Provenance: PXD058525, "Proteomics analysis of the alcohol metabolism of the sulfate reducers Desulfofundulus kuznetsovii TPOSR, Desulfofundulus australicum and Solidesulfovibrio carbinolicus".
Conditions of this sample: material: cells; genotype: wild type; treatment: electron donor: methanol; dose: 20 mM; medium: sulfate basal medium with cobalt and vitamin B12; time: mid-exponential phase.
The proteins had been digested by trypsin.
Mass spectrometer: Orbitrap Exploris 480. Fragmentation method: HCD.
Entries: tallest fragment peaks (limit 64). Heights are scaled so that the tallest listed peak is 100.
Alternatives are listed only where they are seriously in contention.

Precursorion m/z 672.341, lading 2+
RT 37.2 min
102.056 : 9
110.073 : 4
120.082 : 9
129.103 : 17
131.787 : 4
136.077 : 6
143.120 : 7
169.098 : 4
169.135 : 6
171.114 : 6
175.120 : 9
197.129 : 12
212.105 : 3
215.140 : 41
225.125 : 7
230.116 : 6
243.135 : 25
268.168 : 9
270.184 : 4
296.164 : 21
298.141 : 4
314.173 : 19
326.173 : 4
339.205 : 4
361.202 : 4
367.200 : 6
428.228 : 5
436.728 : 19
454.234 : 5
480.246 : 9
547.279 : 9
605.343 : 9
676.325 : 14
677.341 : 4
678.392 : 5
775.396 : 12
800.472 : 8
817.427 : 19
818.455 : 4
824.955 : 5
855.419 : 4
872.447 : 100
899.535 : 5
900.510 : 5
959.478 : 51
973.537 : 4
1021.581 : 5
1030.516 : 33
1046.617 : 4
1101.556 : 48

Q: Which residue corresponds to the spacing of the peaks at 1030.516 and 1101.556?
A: Gap of 71.040 observed, consistent with residue mass 71.037 for alanine (A).

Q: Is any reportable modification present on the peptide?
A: No modification to report.

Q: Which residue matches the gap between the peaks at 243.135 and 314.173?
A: Measured gap 71.038 versus residue mass 71.037: a match to alanine (A).

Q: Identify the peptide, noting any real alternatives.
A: ELAASPVEWWR - 99%

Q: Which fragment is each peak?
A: 175.12 y1 +R; 361.20 y2 +W; 547.28 y3 +W; 676.33 y4 +E; 775.40 y5 +V; 872.45 y6 +P; 436.73 y6²⁺; 959.48 y7 +S; 480.25 y7²⁺; 1030.52 y8 +A; 1101.56 y9 +A; 243.14 b2 +EL; 314.17 b3 +A; 855.42 y6-NH3; 225.13 b2-H2O; 296.16 b3-H2O; 367.20 b4-H2O; 454.23 b5-H2O; 102.06 a1; 215.14 a2; 169.14 internal PV-CO; 197.13 internal PV; 212.11 internal AAS-H2O; 230.12 internal AAS; 326.17 internal PVE